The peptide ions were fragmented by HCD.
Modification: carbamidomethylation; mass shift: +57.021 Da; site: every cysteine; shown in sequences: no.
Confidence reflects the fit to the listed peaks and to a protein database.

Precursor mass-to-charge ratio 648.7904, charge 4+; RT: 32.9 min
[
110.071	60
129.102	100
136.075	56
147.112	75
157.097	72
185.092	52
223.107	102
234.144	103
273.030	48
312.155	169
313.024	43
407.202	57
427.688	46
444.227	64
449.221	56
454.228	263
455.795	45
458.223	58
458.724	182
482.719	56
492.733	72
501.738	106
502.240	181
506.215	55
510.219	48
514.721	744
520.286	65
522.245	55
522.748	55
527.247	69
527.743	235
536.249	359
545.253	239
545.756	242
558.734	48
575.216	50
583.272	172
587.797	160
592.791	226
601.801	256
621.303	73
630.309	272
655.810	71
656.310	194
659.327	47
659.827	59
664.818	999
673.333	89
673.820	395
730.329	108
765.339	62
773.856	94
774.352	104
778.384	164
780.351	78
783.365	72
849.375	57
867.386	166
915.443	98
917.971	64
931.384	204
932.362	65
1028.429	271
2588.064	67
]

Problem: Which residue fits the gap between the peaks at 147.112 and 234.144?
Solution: The gap comes to 87.032. The residue that fits is serine (S), residue mass 87.032.

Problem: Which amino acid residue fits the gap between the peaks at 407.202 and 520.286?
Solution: Observed 113.084, residue mass 113.084, matched to leucine or isoleucine (L/I).

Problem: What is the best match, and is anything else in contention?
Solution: RSYIGSNHSSLGSMSPSNM[Oxidation]EGYSK, probability 99%

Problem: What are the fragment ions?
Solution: {"H immonium": 110.071, "y_1-H2O": 129.102, "Y immonium": 136.075, "y_1": 147.112, "int SP-CO": 157.097, "int SP": 185.092, "y_2": 234.144, "b_3": 407.202, "b_8-H2O²⁺": 449.221, "y_4": 454.228, "b_8²⁺": 458.223, "y_9-CH4SO²⁺": 482.719, "b_9-H2O²⁺": 492.733, "b_9²⁺": 501.738, "y_9-NH3²⁺": 506.215, "y_9²⁺": 514.721, "b_4": 520.286, "b_15³⁺": 522.245, "b_10-H2O²⁺": 536.249, "b_10²⁺": 545.253, "b_10²⁺+i": 545.756, "y_5": 583.272, "b_11-H2O²⁺": 592.791, "b_11²⁺": 601.801, "b_12-H2O²⁺": 621.303, "b_12²⁺": 630.309, "b_13-H2O²⁺": 664.818, "b_13²⁺": 673.820, "b_14-H2O²⁺": 730.329, "b_15-H2O²⁺": 773.856, "b_15-NH3²⁺": 774.352, "b_7": 778.384, "y_7-CH4SO": 780.351, "y_8-CH4SO": 867.386, "b_8": 915.443, "y_8": 931.384, "y_9": 1028.429}

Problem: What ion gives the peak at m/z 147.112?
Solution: The annotation at m/z 147.112 is y_1, which stands for the last residue (K), charge 1+.

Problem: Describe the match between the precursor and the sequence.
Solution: theoretical_mz=648.7918; error=-2.1 ppm.

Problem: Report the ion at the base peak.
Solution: You are looking at b_13-H2O²⁺ at m/z 664.818, which corresponds to the first 13 residues (RSYIGSNHSSLGS), charge 2+ after loss of water.

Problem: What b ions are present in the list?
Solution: b3, b4, b7, b8, b9, b10, b11, b12, b13 and b15.